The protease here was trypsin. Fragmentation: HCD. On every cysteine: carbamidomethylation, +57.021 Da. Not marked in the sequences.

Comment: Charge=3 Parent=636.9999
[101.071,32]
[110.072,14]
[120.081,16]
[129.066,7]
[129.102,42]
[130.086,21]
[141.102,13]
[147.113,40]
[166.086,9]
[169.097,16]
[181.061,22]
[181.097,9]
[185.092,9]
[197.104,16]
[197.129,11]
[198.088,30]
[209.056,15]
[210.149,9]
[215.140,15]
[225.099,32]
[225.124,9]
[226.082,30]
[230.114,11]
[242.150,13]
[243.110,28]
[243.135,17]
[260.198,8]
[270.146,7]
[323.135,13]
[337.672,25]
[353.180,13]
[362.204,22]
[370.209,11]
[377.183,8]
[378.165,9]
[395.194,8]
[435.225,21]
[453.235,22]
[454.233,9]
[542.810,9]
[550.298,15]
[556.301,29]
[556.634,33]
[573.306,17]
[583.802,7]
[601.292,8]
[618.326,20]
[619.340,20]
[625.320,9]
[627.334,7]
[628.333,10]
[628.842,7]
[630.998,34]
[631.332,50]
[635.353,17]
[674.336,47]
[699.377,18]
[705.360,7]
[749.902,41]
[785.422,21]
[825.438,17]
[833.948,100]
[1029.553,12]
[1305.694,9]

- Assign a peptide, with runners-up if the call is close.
  QNPATQNAPRLLQDSQK (prob. 99%)

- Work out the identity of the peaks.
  {"y15(2+)": 833.948, "p-NH3(3+)": 631.332, "y1-H2O": 129.102, "y13(2+)": 749.902, "y1": 147.113, "p-H2O(3+)": 630.998, "y15(3+) isotope": 556.634, "a1": 101.071, "b2-H2O": 225.099, "b2-NH3": 226.082, "y15(3+)": 556.301, "b2": 243.110, "y3": 362.204, "y14(2+)": 785.422, "y1-NH3": 130.086, "y12(2+)": 699.377, "y11(2+)": 635.353, "y15-NH3(2+)": 825.438, "int PA": 169.097, "b3-NH3": 323.135, "int LQ": 242.150, "int PA-CO": 141.102, "y4-H2O(2+)": 230.114, "y9(2+)": 542.810, "int PAT": 270.146}